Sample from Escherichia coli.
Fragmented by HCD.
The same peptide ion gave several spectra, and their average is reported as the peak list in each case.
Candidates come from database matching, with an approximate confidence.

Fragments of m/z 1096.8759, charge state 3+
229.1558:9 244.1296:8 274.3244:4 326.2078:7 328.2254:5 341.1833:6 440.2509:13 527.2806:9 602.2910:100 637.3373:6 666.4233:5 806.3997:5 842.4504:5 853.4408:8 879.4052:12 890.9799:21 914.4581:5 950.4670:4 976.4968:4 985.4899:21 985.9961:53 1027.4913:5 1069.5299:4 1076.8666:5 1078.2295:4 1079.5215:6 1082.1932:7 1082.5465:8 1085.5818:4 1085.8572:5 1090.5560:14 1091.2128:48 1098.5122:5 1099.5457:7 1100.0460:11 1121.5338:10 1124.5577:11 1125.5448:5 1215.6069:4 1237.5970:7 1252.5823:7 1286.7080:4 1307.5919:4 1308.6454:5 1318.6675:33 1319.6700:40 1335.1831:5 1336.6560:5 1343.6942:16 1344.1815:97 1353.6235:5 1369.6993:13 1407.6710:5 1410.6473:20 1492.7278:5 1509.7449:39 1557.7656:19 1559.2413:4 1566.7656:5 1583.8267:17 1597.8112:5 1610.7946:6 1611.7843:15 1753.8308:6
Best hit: RIETLFTN[Deamidated]DLDHGPYISETLRVDPTNDR
Reliability: very likely
Alternatives: none close
Mods: deamidation on N8; Chemical formula: C142H222N40O50; Monoisotopic mass: 3287.6058 Da; Intensity explained: 44%; Organism: Escherichia coli; Order not fixed by the main ion series: I2-N8, L10-D11, H12-P14, Y15-T19, L20-D23, P24-D27
Fragment matches: 602.2910 [y5]; 1344.1815 [b23++]; 1091.2128 [parent-NH3+++]; 1319.6700 [b11]; 985.4899 [y17++]; 1557.7656 [b27++]; 1090.5560 [y19-H2O++]; 1100.0460 [y19++ isotope]; 1099.5457 [y19++]; 1610.7946 [b14]; 1335.1831 [b23-H2O++]; 1566.7656 [y27++]; 976.4968 [b8]; 1085.5818 [y9]